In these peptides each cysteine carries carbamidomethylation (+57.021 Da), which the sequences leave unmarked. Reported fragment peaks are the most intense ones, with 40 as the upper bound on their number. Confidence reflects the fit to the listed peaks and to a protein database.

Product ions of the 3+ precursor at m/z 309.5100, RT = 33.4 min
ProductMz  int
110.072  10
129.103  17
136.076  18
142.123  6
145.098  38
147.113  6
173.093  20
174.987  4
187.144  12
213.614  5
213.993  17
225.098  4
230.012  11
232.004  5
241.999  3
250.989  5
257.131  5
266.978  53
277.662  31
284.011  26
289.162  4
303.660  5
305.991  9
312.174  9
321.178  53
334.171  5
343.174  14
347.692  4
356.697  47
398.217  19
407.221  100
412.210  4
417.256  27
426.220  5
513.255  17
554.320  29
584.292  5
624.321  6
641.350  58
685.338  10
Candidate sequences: {"ITASHNRK": "99%"}
Modified residues: none
Chemical formula: C38H67N15O12
Theoretical neutral mass: 925.5094 Da
Error: -1.3 ppm
Matched intensity: 67%
Measured neutral mass: 925.508 Da
Annotated peaks:
110.072: immonium H
129.103: y1-H2O
145.098: TA-CO internal
147.113: y1
173.093: TA internal
187.144: a2
225.098: SH internal
277.662: y4^2+
312.174: y5-H2O^2+
321.178: y5^2+
347.692: y6-H2O^2+
356.697: y6^2+
398.217: y7-H2O^2+
407.221: y7^2+
417.256: y3
554.320: y4
641.350: y5

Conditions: The sample derives from Homo sapiens. Peptide fragmentation: HCD.